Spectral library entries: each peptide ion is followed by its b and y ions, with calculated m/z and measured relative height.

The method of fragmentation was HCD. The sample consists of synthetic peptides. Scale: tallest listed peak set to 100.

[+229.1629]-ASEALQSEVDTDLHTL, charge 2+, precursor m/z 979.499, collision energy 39
<pre>
233.150  9 = y2
301.207  27 = b1
370.208  48 = y3
388.239  17 = b2
483.293  8 = y4
517.282  56 = b3
588.319  100 = b4
598.320  1 = y5
699.367  4 = y6
701.403  85 = b5
814.394  2 = y7
829.462  79 = b6
863.428  7 = b14^2
913.463  2 = y8
913.952  7 = b15^2
916.494  26 = b7
1042.505  1 = y9
1045.536  47 = b8
1129.537  2 = y10
1144.605  20 = b9
1259.632  26 = b10
1360.679  5 = b11
1475.706  49 = b12
1570.760  1 = y14
1588.790  12 = b13
</pre>

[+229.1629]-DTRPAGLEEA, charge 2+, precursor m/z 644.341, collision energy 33
<pre>
219.098  7 = y2
345.197  100 = b1
348.140  3 = y3
385.722  6 = b5^2
414.232  16 = b6^2
446.245  6 = b2
470.774  15 = b7^2
535.296  83 = b8^2
599.817  83 = b9^2
602.346  14 = b3
686.336  17 = y7
827.457  4 = b6
842.437  6 = y8
940.541  3 = b7
943.484  100 = y9
1069.584  4 = b8
</pre>

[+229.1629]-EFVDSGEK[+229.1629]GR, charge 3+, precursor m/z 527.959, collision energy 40
<pre>
175.119  37 = y1
232.140  4 = y2
295.203  17 = y3^2
359.213  27 = b1
359.724  2 = y4^2
388.235  4 = y5^2
431.751  100 = y6^2
489.264  5 = y7^2
506.281  38 = b2
538.799  4 = y8^2
589.398  2 = y3
605.350  16 = b3
612.333  18 = y9^2
675.869  5 = b8^2
704.380  17 = b9^2
720.377  57 = b4
775.462  2 = y5
807.409  4 = b5
862.494  7 = y6
864.430  5 = b6
977.521  7 = y7
993.473  6 = b7
1076.590  3 = y8
</pre>

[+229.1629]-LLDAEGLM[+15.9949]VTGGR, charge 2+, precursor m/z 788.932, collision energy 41
<pre>
175.119  37 = y1
232.140  6 = y2
289.162  40 = y3
343.254  81 = b1
390.210  17 = y4
456.338  29 = b2
489.278  19 = y5
571.365  100 = b3
642.402  33 = b4
771.445  34 = b5
806.419  1 = y8
828.466  81 = b6
941.551  32 = b7
1006.499  2 = y10
1088.586  2 = b8
</pre>

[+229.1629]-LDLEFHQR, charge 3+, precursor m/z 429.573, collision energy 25
<pre>
175.119  15 = y1
220.622  48 = y3^2
294.156  80 = y4^2
303.178  44 = y2
343.254  6 = b1
358.677  7 = y5^2
415.219  40 = y6^2
440.236  73 = y3
458.281  94 = b2
472.733  2 = y7^2
492.771  8 = b6^2
556.801  4 = b7^2
571.365  70 = b3
587.305  63 = y4
700.408  100 = b4
716.347  15 = y5
847.476  28 = b5
944.458  2 = y7
</pre>

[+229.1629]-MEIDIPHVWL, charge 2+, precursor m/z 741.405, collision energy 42
<pre>
318.181  1 = y2
361.211  4 = b1
490.253  11 = b2
533.284  2 = b7^2
603.337  5 = b3
718.364  100 = b4
831.448  46 = b5
928.501  2 = b6
</pre>

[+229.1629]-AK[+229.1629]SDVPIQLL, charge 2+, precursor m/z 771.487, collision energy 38
<pre>
132.102  8 = y1
245.186  6 = y2
301.207  3 = b1
373.245  3 = y3
480.300  77 = b5^2
528.826  77 = b6^2
583.381  5 = y5
585.368  77 = b7^2
649.398  100 = b8^2
658.465  3 = b2
705.940  9 = b9^2
745.497  2 = b3
860.524  55 = b4
959.593  30 = b5
1056.645  6 = b6
1169.729  12 = b7
1297.788  3 = b8
</pre>

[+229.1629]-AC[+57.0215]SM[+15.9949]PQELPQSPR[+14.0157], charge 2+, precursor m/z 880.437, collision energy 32
<pre>
189.135  15 = y1
286.187  32 = y2
301.207  60 = b1
373.219  16 = y3
461.238  40 = b2
501.278  4 = y4
533.288  5 = y9^2
548.270  46 = b3
598.331  93 = y5
695.305  71 = b4
711.415  70 = y6
920.417  9 = b6
968.516  5 = y8
1049.459  35 = b7
1065.569  100 = y9
1162.543  55 = b8
1212.604  4 = y10
1299.636  6 = y11
1387.655  6 = b10
1459.667  7 = y12
1474.687  6 = b11
</pre>

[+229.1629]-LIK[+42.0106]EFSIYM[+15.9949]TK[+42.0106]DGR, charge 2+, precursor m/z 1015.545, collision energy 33
<pre>
175.119  7 = y1
232.140  100 = y2
343.254  81 = b1
347.167  7 = y3
456.338  55 = b2
517.273  11 = y4
618.321  10 = y5
626.444  34 = b3
755.486  41 = b4
765.356  3 = y6
902.555  29 = b5
928.419  8 = y7
989.587  23 = b6
1102.671  20 = b7
1128.535  6 = y9
1265.734  14 = b8
1275.604  7 = y10
1404.646  5 = y11
1574.752  6 = y12
1687.836  4 = y13
1798.950  2 = b12
</pre>